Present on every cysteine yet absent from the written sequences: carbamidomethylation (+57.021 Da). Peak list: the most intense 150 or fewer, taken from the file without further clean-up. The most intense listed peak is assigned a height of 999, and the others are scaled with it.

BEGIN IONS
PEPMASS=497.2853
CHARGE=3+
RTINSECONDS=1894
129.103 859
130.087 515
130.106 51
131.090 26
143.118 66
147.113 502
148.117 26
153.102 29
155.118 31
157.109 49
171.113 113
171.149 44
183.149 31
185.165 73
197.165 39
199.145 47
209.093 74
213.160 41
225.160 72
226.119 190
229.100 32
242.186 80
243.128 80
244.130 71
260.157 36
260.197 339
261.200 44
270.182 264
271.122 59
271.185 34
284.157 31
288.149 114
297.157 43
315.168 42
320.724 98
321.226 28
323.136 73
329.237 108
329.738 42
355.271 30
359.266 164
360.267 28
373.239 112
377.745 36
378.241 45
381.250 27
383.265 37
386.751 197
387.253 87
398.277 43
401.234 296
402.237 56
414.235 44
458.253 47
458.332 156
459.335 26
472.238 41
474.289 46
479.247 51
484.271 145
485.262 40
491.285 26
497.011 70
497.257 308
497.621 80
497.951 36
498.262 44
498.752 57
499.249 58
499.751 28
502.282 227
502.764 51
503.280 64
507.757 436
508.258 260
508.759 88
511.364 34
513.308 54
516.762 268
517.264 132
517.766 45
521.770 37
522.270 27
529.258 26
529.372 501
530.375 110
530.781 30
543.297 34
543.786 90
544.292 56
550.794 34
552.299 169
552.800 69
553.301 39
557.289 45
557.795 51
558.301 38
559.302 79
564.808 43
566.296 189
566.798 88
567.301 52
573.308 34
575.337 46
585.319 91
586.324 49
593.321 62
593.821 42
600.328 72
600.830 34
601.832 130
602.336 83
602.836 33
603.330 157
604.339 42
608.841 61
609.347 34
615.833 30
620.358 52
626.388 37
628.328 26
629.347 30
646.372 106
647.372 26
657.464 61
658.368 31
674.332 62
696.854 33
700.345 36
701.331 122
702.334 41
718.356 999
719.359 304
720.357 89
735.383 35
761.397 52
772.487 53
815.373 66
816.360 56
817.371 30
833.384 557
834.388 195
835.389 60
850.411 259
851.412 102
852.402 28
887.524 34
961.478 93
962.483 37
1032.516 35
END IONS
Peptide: RMLTTDDKAVVLK [very strong]
Modified residues: none; Calculated mass: 1488.8334 Da; Error: +0.5 ppm; Backbone bonds with an ion: 11 of 12; Protein: FAD-dependent oxidoreductase domain-containing protein 1 (FOXRED1, Q96CU9); Protein's organism: Homo sapiens; Order not fixed by the main ion series: R1-M2
Peak labels:
  718.356 b6+
  129.103 y1-H2O+
  833.384 b7+
  130.087 y1-NH3+
  147.113 y1+
  529.372 y5+
  507.757 b9-H2O++
  260.197 y2+
  719.359 b6+ iso1
  401.234 b3+
  516.762 b9++
  270.182 AVV internal
  508.258 b9-H2O++ iso1
  502.282 b4+
  386.751 y7++
  834.388 b7+ iso1
  566.296 b10++
  359.266 y3+
  603.330 b5+
  458.332 y4+
  484.271 b4-H2O+
  517.264 b9++ iso1
  701.331 b6-NH3+
  288.149 b2+
  171.113 AV internal
  373.239 a3+
  530.375 y5+ iso1
  329.237 y6++
  320.724 y6-NH3++
  961.478 b8+
  585.319 b5-H2O+
  720.357 b6+ iso2
  566.798 b10++ iso1
  508.759 b9-H2O++ iso2
  387.253 y7++ iso1
  242.186 y2-H2O+
  243.128 b4-NH3++
  185.165 VL-CO internal
  244.130 DK internal
  815.373 b7-H2O+
  143.118 AV-CO internal
  657.464 y6+
  835.389 b7+ iso2
  271.122 b2-NH3+
  402.237 b3+ iso1
  816.360 b7-NH3+
  772.487 y7+
  567.301 b10++ iso2
  130.106 y1-H2O+ iso1
  557.795 b10-H2O++ iso1
  586.324 b5-H2O+ iso1
  199.145 VV internal
  474.289 a4+
  575.337 a5+
  378.241 y7-NH3++
  517.766 b9++ iso2
  557.289 b10-H2O++
  414.235 DKAV internal
  261.200 y2+ iso1
  171.149 VV-CO internal
  398.277 KAVV internal
  329.738 y6++ iso1
  604.339 b5+ iso1
  315.168 DKA internal
  702.334 b6-NH3+ iso1
  213.160 VL internal
  472.238 b8-H2O++
  558.301 b10-H2O++ iso2
  383.265 AVVL internal
  962.483 b8+ iso1
  377.745 y7-H2O++
  700.345 b6-H2O+
  260.157 a2+
  1032.516 b9+
  271.185 AVV internal iso1
  887.524 y8+
  658.368 y12-H2O++
  615.833 b11++
  321.226 y6-NH3++ iso1
  360.267 y3+ iso1
  131.090 y1-NH3+ iso1
  491.285 prec-H2O+++
  148.117 y1+ iso1
  459.335 y4+ iso1

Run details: Organism: Homo sapiens. Precursor fragmentation: HCD.